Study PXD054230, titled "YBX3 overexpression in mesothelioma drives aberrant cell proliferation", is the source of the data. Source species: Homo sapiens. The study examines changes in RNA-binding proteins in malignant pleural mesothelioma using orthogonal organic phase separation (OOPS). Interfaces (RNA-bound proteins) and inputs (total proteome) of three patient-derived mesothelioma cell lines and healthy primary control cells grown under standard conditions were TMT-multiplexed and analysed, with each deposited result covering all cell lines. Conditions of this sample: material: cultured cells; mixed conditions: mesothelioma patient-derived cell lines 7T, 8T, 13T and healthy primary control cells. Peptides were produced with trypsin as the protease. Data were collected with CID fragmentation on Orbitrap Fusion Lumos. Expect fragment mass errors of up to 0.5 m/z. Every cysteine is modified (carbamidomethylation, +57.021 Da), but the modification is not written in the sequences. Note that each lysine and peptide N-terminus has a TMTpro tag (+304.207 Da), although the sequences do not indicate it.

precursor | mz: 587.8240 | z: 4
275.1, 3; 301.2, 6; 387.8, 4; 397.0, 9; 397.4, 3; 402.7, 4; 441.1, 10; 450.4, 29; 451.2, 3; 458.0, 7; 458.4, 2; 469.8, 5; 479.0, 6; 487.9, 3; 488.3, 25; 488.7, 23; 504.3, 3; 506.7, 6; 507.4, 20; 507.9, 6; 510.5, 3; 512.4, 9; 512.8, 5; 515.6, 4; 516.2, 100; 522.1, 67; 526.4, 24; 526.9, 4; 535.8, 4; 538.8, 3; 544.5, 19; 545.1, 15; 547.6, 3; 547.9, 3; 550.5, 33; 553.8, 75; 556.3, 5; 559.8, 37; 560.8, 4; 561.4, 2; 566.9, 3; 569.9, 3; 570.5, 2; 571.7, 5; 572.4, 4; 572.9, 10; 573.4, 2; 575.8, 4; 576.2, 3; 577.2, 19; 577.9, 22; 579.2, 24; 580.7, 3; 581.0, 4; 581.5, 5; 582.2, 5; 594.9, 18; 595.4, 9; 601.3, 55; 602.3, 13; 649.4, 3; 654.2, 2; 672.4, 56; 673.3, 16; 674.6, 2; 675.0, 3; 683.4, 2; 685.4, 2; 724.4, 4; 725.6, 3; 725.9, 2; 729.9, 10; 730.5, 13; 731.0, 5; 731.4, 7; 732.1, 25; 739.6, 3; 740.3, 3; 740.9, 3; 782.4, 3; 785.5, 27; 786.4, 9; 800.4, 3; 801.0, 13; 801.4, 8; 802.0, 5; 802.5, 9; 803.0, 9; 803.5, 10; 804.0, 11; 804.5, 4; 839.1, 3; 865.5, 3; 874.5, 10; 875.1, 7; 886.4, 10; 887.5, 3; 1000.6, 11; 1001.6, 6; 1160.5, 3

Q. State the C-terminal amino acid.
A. Arginine (R).

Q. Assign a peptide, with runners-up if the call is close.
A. KSNIHCNTIAPNAGSR
Estimated probability: 99%
Close rivals: none

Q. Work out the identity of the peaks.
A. 504.3 y5 | 522.1 b8+++ | 526.4 b4++ | 559.8 b9+++ | 581.0 y11++ | 594.9 b5++ | 601.3 y6 | 602.3 y6 M+1 | 649.4 y12++ | 672.4 y7 | 673.3 y7 M+1 | 732.1 b7++ | 785.5 y8 | 786.4 y8 M+1 | 874.5 b10++ | 886.4 y9 | 887.5 y9 M+1 | 1000.6 y10 | 1001.6 y10 M+1 | 1160.5 y11

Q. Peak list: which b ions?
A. b4, b5, b7, b8, b9 and b10.

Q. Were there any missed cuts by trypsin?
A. The chain stayed uncut after K1, which makes 1.

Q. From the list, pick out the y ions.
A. y5, y6, y7, y8, y9, y10, y11 and y12.

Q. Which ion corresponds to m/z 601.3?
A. The m/z 601.3 peak is y6, meaning the last 6 residues (PNAGSR), charge 1+.